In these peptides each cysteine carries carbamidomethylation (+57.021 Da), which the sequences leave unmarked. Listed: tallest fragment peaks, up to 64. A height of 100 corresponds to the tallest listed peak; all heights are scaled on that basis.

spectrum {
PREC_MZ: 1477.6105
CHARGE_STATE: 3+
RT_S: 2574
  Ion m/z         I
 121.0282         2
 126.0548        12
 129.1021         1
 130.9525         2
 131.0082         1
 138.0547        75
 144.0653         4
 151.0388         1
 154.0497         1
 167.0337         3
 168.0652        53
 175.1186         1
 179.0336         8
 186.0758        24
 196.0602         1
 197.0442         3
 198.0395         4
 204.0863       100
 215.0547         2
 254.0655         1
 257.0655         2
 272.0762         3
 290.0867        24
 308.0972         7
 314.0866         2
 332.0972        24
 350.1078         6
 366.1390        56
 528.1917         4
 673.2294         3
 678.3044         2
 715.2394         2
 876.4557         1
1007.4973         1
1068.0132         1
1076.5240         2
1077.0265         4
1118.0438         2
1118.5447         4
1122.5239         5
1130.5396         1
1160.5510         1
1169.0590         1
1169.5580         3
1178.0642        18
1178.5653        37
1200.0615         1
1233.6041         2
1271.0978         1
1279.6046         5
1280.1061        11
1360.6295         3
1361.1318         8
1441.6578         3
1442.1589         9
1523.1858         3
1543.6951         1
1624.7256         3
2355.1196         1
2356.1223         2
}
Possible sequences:
1. YKGTAGNALMDGASQLVGEN(+2277.79)R selected as M+1 | 0.90
Molecular formula: C175H285N35O95S | Theoretical neutral mass: 4428.8267 Da | Explained intensity: 80% | Bond coverage: 4 of 20 | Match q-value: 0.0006 | Residues whose order the peaks leave open: Y1-L9, G12-N20
Assigned peaks:
204.0863,ox HexNAc
138.0547,ox HexNAc fragment
366.1390,ox HexHexNAc
168.0652,ox HexNAc-2H2O
1178.5653,Y1++ 13C
186.0758,ox HexNAc-H2O
290.0867,ox NeuGc-H2O
1178.0642,Y1++
1280.1061,Y2++ 13C
1442.1589,Y4++ 13C
1361.1318,Y3++ 13C
308.0972,ox NeuGc
1122.5239,b11
1279.6046,Y2++
1077.0265,Y0++ 13C
144.0653,ox HexNAc fragment
528.1917,ox Hex2HexNAc
1360.6295,Y3++
1441.6578,Y4++
1076.5240,Y0++
2356.1223,Y1 13C
876.4557,b9
175.1186,y1
2355.1196,Y1
1007.4973,b10

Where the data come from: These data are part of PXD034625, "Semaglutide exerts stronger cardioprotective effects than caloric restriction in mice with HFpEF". organism=Mus musculus. Experimental condition: material: blood plasma. Proteins were subjected to digestion with trypsin. Fragment ions were generated by HCD.